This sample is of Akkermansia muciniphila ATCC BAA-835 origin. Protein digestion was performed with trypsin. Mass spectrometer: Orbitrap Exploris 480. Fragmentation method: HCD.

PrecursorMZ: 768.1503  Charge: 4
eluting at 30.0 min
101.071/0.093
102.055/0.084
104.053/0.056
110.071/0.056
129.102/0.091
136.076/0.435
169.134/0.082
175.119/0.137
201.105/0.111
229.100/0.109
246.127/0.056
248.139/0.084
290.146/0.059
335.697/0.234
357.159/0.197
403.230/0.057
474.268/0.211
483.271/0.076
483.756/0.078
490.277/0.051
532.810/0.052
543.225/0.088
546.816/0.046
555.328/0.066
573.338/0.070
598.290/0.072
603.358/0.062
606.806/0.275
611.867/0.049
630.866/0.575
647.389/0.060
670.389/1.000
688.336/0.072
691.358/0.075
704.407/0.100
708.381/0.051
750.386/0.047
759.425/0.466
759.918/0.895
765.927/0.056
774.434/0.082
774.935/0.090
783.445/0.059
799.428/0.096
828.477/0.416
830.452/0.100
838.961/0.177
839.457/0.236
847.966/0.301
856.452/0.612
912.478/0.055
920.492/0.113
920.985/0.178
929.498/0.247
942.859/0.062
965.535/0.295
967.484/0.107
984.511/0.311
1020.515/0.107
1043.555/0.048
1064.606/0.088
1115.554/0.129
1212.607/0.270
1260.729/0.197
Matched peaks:
m/z 101.071: a1
m/z 102.055: imm. E
m/z 104.053: imm. M
m/z 110.071: imm. H
m/z 136.076: imm. Y
m/z 175.119: y1
m/z 201.105: int PM-CO
m/z 229.100: int PM
m/z 290.146: y2
m/z 335.697: y6(2+)
m/z 357.159: int PMQ
m/z 403.230: y3
m/z 474.268: y4
m/z 483.756: y9-H2O(2+)
m/z 490.277: b4-NH3
m/z 543.225: int PMQGE
m/z 546.816: b9-NH3(2+)
m/z 555.328: b9(2+)
m/z 573.338: y5
m/z 598.290: y11-NH3(2+)
m/z 603.358: b10-NH3(2+)
m/z 606.806: y11(2+)
m/z 611.867: b10(2+)
m/z 647.389: b11(2+)
m/z 670.389: y6
m/z 688.336: y12(2+)
m/z 704.407: b12(2+)
m/z 774.434: b14-H2O(2+)
m/z 774.935: b14-NH3(2+)
m/z 783.445: b14(2+)
m/z 799.428: y7
m/z 838.961: b15-H2O(2+)
m/z 839.457: b15-NH3(2+)
m/z 847.966: b15(2+)
m/z 856.452: y8
m/z 920.492: b16-H2O(2+)
m/z 920.985: b16-NH3(2+)
m/z 929.498: b16(2+)
m/z 967.484: y9-NH3
m/z 984.511: y9
m/z 1115.554: y10
m/z 1212.607: y11
Sequence: QKHLKFDVILANGTEYPMQGEPVAIDR [tentative]; else QKHIKFDVILANGTEYPMQGEPVAIDR [tentative]
The I/L forms fit the peaks equally well.
Likely co-fragmented peptide: QFPVVHPVCAVALR/2 at m/z 768.43, with b6 708.381, y8 828.477, y9 965.535, y10 1064.606, y12 1260.729